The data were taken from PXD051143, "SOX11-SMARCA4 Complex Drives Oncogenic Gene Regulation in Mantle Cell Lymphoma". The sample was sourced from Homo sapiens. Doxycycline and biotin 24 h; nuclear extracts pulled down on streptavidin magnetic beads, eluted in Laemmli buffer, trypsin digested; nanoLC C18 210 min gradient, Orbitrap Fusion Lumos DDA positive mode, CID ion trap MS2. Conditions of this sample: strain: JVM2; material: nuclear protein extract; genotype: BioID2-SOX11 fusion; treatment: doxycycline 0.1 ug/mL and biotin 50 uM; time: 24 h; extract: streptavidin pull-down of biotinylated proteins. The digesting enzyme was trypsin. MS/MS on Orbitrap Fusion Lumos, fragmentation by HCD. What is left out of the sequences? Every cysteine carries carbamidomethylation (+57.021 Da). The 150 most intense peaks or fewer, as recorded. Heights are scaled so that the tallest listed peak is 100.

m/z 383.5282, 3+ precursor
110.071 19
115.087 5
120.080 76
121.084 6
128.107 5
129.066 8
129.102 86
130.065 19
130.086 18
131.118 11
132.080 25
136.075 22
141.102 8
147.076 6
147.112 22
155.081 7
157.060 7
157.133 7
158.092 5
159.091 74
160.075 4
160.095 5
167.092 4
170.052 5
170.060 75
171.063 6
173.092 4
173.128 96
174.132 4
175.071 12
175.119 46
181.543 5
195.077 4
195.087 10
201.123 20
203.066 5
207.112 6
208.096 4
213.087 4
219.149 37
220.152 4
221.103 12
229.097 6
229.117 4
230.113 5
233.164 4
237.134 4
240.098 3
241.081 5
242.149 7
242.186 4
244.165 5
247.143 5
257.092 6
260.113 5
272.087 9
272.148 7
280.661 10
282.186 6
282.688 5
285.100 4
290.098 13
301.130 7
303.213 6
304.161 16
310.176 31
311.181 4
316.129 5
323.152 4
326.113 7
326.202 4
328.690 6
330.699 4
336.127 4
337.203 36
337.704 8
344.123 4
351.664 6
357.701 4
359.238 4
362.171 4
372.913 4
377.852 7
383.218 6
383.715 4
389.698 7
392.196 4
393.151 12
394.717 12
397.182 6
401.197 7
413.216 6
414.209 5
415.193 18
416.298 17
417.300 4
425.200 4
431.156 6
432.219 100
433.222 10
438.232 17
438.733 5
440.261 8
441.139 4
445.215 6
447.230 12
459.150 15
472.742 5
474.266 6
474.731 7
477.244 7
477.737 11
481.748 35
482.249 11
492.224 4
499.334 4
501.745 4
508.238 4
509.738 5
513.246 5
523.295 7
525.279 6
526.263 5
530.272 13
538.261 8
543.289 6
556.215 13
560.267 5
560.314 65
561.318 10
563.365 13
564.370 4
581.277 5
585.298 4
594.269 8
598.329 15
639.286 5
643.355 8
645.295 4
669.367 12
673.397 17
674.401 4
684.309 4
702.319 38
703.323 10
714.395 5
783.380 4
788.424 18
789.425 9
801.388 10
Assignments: {"175.119": "y1", "304.161": "y2", "432.219": "y3", "560.314": "y4", "280.661": "y4(2+)", "673.397": "y5", "337.203": "y5(2+)", "788.424": "y6", "394.717": "y6(2+)", "438.232": "y7(2+)", "481.748": "y8(2+)", "158.092": "y1-NH3", "414.209": "y3-H2O", "415.193": "y3-NH3", "543.289": "y4-NH3", "272.148": "y4-NH3(2+)", "328.690": "y5-NH3(2+)", "472.742": "y8-H2O(2+)", "377.852": "parent-NH3(3+)", "272.087": "internal SSD-H2O", "290.098": "internal SSD", "159.091": "immonium W", "160.095": "immonium W isotope", "337.704": "y5(2+) isotope", "433.222": "y3 isotope", "438.733": "y7(2+) isotope", "482.249": "y8(2+) isotope", "561.318": "y4 isotope", "674.401": "y5 isotope", "789.425": "y6 isotope"}
Best candidate: WSSDLKQER [99%]
Mods: none
Formula: C49H77N15O17
Monoisotopic mass: 1147.5622 Da
Intensity explained: 32%
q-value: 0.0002
Protein's organism: Homo sapiens
Precursor neutral mass: 1147.563 Da